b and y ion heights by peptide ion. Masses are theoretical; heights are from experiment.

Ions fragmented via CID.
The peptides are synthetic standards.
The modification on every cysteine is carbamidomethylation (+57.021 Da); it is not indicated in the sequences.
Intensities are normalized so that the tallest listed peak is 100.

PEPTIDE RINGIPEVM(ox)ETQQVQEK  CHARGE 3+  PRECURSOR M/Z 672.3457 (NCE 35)
* mass:221.132, y:1, assignment:b4²⁺
* mass:252.145, y:2, assignment:y4²⁺
* mass:270.192, y:2, assignment:b2
* mass:276.155, y:16, assignment:y2
* mass:316.174, y:7, assignment:y5²⁺
* mass:326.200, y:9, assignment:b6²⁺
* mass:380.203, y:9, assignment:y6²⁺
* mass:384.235, y:6, assignment:b3
* mass:404.214, y:39, assignment:y3
* mass:440.256, y:17, assignment:b8²⁺
* mass:441.257, y:8, assignment:b4
* mass:495.249, y:6, assignment:y8²⁺
* mass:503.282, y:42, assignment:y4
* mass:513.774, y:19, assignment:b9²⁺
* mass:554.341, y:91, assignment:b5
* mass:568.766, y:20, assignment:y9²⁺
* mass:578.295, y:12, assignment:b10²⁺
* mass:618.300, y:24, assignment:y10²⁺
* mass:628.819, y:39, assignment:b11²⁺
* mass:631.341, y:40, assignment:y5
* mass:651.394, y:31, assignment:b6
* mass:692.848, y:20, assignment:b12²⁺
* mass:731.348, y:64, assignment:y12²⁺
* mass:756.877, y:23, assignment:b13²⁺
* mass:759.400, y:26, assignment:y6
* mass:780.436, y:29, assignment:b7
* mass:806.412, y:100, assignment:b14²⁺
* mass:816.401, y:2, assignment:y14²⁺
* mass:860.447, y:21, assignment:y7
* mass:870.441, y:29, assignment:b15²⁺
* mass:879.505, y:27, assignment:b8
* mass:929.964, y:5, assignment:y16²⁺
* mass:934.962, y:27, assignment:b16²⁺
* mass:989.490, y:20, assignment:y8
* mass:1026.540, y:10, assignment:b9
* mass:1136.525, y:8, assignment:y9
* mass:1155.583, y:5, assignment:b10
* mass:1256.630, y:2, assignment:b11

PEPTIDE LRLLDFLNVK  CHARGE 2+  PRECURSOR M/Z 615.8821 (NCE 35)
* mass:246.181, y:14, assignment:y2
* mass:270.192, y:10, assignment:b2
* mass:306.197, y:1, assignment:b5²⁺
* mass:360.224, y:17, assignment:y3
* mass:368.205, y:1, assignment:y6²⁺
* mass:379.732, y:3, assignment:b6²⁺
* mass:383.277, y:4, assignment:b3
* mass:436.274, y:7, assignment:b7²⁺
* mass:473.308, y:8, assignment:y4
* mass:481.289, y:4, assignment:y8²⁺
* mass:493.295, y:17, assignment:b8²⁺
* mass:496.361, y:14, assignment:b4
* mass:542.829, y:10, assignment:b9²⁺
* mass:559.340, y:4, assignment:y9²⁺
* mass:611.388, y:90, assignment:b5
* mass:620.377, y:86, assignment:y5
* mass:735.404, y:11, assignment:y6
* mass:758.456, y:37, assignment:b6
* mass:848.488, y:7, assignment:y7
* mass:871.540, y:59, assignment:b7
* mass:961.572, y:23, assignment:y8
* mass:985.583, y:100, assignment:b8
* mass:1084.651, y:63, assignment:b9
* mass:1117.673, y:1, assignment:y9

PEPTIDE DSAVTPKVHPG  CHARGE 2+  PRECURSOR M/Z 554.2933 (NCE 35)
* mass:173.092, y:20, assignment:y2
* mass:203.066, y:2, assignment:b2
* mass:269.161, y:3, assignment:y5²⁺
* mass:274.103, y:16, assignment:b3
* mass:310.151, y:6, assignment:y3
* mass:317.687, y:4, assignment:y6²⁺
* mass:350.187, y:2, assignment:b7²⁺
* mass:368.211, y:10, assignment:y7²⁺
* mass:373.172, y:14, assignment:b4
* mass:409.219, y:13, assignment:y4
* mass:417.745, y:14, assignment:y8²⁺
* mass:453.264, y:19, assignment:y9²⁺
* mass:468.251, y:31, assignment:b9²⁺
* mass:474.219, y:24, assignment:b5
* mass:496.780, y:100, assignment:y10²⁺
* mass:516.777, y:81, assignment:b10²⁺
* mass:537.314, y:45, assignment:y5
* mass:571.272, y:6, assignment:b6
* mass:634.367, y:54, assignment:y6
* mass:699.367, y:10, assignment:b7
* mass:735.415, y:48, assignment:y7
* mass:798.436, y:8, assignment:b8
* mass:834.483, y:14, assignment:y8
* mass:905.520, y:6, assignment:y9
* mass:935.495, y:56, assignment:b9
* mass:992.552, y:1, assignment:y10
* mass:1032.547, y:1, assignment:b10

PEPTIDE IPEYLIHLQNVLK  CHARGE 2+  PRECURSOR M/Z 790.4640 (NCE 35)
* mass:260.197, y:3, assignment:y2
* mass:340.187, y:3, assignment:b3
* mass:359.265, y:1, assignment:y3
* mass:426.259, y:1, assignment:y7²⁺
* mass:473.308, y:9, assignment:y4
* mass:482.801, y:2, assignment:y8²⁺
* mass:490.284, y:1, assignment:b8²⁺
* mass:503.250, y:18, assignment:b4
* mass:539.343, y:2, assignment:y9²⁺
* mass:601.367, y:14, assignment:y5
* mass:611.335, y:7, assignment:b10²⁺
* mass:616.334, y:26, assignment:b5
* mass:620.874, y:13, assignment:y10²⁺
* mass:660.869, y:18, assignment:b11²⁺
* mass:685.396, y:13, assignment:y11²⁺
* mass:714.451, y:23, assignment:y6
* mass:717.411, y:3, assignment:b12²⁺
* mass:729.418, y:16, assignment:b6
* mass:733.922, y:100, assignment:y12²⁺
* mass:851.510, y:65, assignment:y7
* mass:866.477, y:17, assignment:b7
* mass:964.594, y:39, assignment:y8
* mass:979.561, y:15, assignment:b8
* mass:1077.678, y:20, assignment:y9
* mass:1107.620, y:11, assignment:b9
* mass:1221.663, y:5, assignment:b10
* mass:1240.741, y:12, assignment:y10
* mass:1320.731, y:20, assignment:b11
* mass:1369.784, y:10, assignment:y11
* mass:1433.815, y:12, assignment:b12
* mass:1466.837, y:1, assignment:y12

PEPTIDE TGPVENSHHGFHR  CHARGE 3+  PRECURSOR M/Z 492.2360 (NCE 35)
* mass:159.076, y:4, assignment:b2
* mass:175.119, y:2, assignment:y1
* mass:230.127, y:1, assignment:y3²⁺
* mass:256.129, y:2, assignment:b3
* mass:258.638, y:1, assignment:y4²⁺
* mass:312.178, y:1, assignment:y2
* mass:327.167, y:15, assignment:y5²⁺
* mass:355.198, y:2, assignment:b4
* mass:395.696, y:2, assignment:y6²⁺
* mass:411.691, y:1, assignment:b8²⁺
* mass:480.220, y:14, assignment:b9²⁺
* mass:484.240, y:2, assignment:b5
* mass:496.234, y:2, assignment:y8²⁺
* mass:508.731, y:1, assignment:b10²⁺
* mass:516.268, y:8, assignment:y4
* mass:560.755, y:26, assignment:y9²⁺
* mass:582.265, y:1, assignment:b11²⁺
* mass:598.283, y:1, assignment:b6
* mass:610.289, y:18, assignment:y10²⁺
* mass:650.794, y:8, assignment:b12²⁺
* mass:653.327, y:5, assignment:y5
* mass:658.816, y:100, assignment:y11²⁺
* mass:685.315, y:1, assignment:b7
* mass:687.327, y:19, assignment:y12²⁺
* mass:790.386, y:1, assignment:y6
* mass:822.374, y:1, assignment:b8
* mass:877.418, y:1, assignment:y7
* mass:959.433, y:1, assignment:b9
* mass:991.461, y:1, assignment:y8
* mass:1016.454, y:1, assignment:b10
* mass:1120.503, y:1, assignment:y9
* mass:1163.523, y:1, assignment:b11

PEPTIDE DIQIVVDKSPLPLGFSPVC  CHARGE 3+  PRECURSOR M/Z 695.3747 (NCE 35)
* mass:229.118, y:2, assignment:b2
* mass:278.117, y:2, assignment:y2
* mass:357.177, y:3, assignment:b3
* mass:375.170, y:11, assignment:y3
* mass:456.263, y:2, assignment:b8²⁺
* mass:462.202, y:8, assignment:y4
* mass:470.261, y:5, assignment:b4
* mass:499.779, y:3, assignment:b9²⁺
* mass:548.306, y:8, assignment:b10²⁺
* mass:569.329, y:8, assignment:b5
* mass:604.848, y:16, assignment:b11²⁺
* mass:609.270, y:8, assignment:y5
* mass:651.350, y:13, assignment:y12²⁺
* mass:653.374, y:12, assignment:b12²⁺
* mass:666.292, y:33, assignment:y6
* mass:668.398, y:21, assignment:b6
* mass:708.863, y:5, assignment:y13²⁺
* mass:709.916, y:14, assignment:b13²⁺
* mass:738.427, y:13, assignment:b14²⁺
* mass:758.397, y:12, assignment:y14²⁺
* mass:779.376, y:4, assignment:y7
* mass:783.425, y:6, assignment:b7
* mass:807.932, y:9, assignment:y15²⁺
* mass:811.961, y:13, assignment:b15²⁺
* mass:855.477, y:26, assignment:b16²⁺
* mass:864.474, y:9, assignment:y16²⁺
* mass:876.428, y:22, assignment:y8
* mass:904.004, y:5, assignment:b17²⁺
* mass:911.520, y:10, assignment:b8
* mass:928.503, y:9, assignment:y17²⁺
* mass:953.538, y:100, assignment:b18²⁺
* mass:989.512, y:1, assignment:y9
* mass:998.552, y:6, assignment:b9
* mass:1086.565, y:1, assignment:y10
* mass:1095.604, y:1, assignment:b10
* mass:1173.597, y:1, assignment:y11
* mass:1208.688, y:19, assignment:b11
* mass:1305.741, y:1, assignment:b12
* mass:1416.719, y:1, assignment:y13
* mass:1418.825, y:1, assignment:b13
* mass:1475.847, y:1, assignment:b14
* mass:1622.915, y:1, assignment:b15
* mass:1709.947, y:1, assignment:b16

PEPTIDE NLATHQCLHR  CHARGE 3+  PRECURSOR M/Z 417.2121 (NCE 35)
* mass:175.119, y:1, assignment:y1
* mass:228.134, y:15, assignment:b2
* mass:269.143, y:1, assignment:b5²⁺
* mass:299.171, y:4, assignment:b3
* mass:312.178, y:1, assignment:y2
* mass:333.172, y:1, assignment:b6²⁺
* mass:357.179, y:1, assignment:y5²⁺
* mass:400.219, y:2, assignment:b4
* mass:425.262, y:2, assignment:y3
* mass:425.709, y:2, assignment:y6²⁺
* mass:469.729, y:1, assignment:b8²⁺
* mass:476.233, y:16, assignment:y7²⁺
* mass:511.751, y:100, assignment:y8²⁺
* mass:537.278, y:1, assignment:b5
* mass:538.259, y:1, assignment:b9²⁺
* mass:568.293, y:3, assignment:y9²⁺
* mass:585.293, y:1, assignment:y4
* mass:665.337, y:1, assignment:b6
* mass:713.351, y:1, assignment:y5
* mass:825.367, y:1, assignment:b7
* mass:850.410, y:1, assignment:y6